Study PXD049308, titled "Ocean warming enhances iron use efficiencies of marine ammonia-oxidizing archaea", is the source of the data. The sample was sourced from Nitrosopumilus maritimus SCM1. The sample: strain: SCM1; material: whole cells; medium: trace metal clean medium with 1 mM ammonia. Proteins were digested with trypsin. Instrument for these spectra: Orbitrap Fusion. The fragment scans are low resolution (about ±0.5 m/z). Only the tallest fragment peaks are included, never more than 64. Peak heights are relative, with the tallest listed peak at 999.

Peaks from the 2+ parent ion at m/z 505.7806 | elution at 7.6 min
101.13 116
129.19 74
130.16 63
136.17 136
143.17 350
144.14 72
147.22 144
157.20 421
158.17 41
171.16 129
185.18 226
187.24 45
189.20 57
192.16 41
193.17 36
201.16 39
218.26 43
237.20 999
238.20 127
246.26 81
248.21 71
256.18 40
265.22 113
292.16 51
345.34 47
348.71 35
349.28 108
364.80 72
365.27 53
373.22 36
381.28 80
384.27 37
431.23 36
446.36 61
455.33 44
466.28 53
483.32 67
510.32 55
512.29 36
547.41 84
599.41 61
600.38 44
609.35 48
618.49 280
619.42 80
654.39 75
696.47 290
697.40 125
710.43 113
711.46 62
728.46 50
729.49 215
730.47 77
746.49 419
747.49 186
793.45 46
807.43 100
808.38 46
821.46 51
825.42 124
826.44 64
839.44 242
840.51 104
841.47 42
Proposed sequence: TYQATTVVK (high, 99%)
PTMs: none
Calculated monoisotopic mass: 1009.5444 Da
Bond coverage: 7 of 8
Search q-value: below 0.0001
Protein match: DNA topoisomerase 1 (Nmar_1322, A9A2H9)
Position in protein: 367-375
Species: Nitrosopumilus maritimus
Observed mass: 1009.547 Da
Order not fixed by the main ion series: none
Annotation:
a2: 237.20
y7: 746.49
y6: 618.49
y7-NH3: 729.49
y1: 147.22
Y immonium: 136.17
b2: 265.22
y5: 547.41
y2: 246.26
y6 M+1: 619.42
y7-NH3 M+1: 730.47
y1-H2O: 129.19
a3: 365.27
y7-H2O: 728.46
y3: 345.34
y8++: 455.33